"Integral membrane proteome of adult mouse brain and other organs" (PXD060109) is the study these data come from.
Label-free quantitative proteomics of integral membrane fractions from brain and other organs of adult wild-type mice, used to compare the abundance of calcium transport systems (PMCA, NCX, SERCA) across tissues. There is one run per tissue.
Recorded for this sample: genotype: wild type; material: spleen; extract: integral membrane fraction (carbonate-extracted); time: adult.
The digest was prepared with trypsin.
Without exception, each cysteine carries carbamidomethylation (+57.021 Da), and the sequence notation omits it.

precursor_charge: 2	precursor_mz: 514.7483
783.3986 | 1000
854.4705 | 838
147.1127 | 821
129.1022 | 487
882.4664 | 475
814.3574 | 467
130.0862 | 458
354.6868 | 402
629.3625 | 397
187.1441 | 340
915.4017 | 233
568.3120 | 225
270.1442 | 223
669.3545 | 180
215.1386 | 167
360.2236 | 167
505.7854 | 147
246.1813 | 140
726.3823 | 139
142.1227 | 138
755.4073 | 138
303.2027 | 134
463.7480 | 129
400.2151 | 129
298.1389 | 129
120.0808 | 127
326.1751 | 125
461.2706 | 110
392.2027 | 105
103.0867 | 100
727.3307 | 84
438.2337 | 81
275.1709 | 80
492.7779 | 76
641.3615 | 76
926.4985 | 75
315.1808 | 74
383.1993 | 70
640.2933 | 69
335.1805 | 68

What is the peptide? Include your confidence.
- ITSSSDYQK (very strong, 99%)

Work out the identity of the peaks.
m/z 129.1022: y1-H2O
m/z 130.0862: y1-NH3
m/z 147.1127: y1
m/z 187.1441: a2
m/z 215.1386: b2
m/z 275.1709: y2
m/z 438.2337: y3
m/z 640.2933: y5
m/z 727.3307: y6
m/z 814.3574: y7
m/z 915.4017: y8

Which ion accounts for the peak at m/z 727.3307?
The ion y6 accounts for m/z 727.3307: the last 6 residues (SSDYQK), charge 1+.

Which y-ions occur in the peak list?
y1, y2, y3, y5, y6, y7 and y8.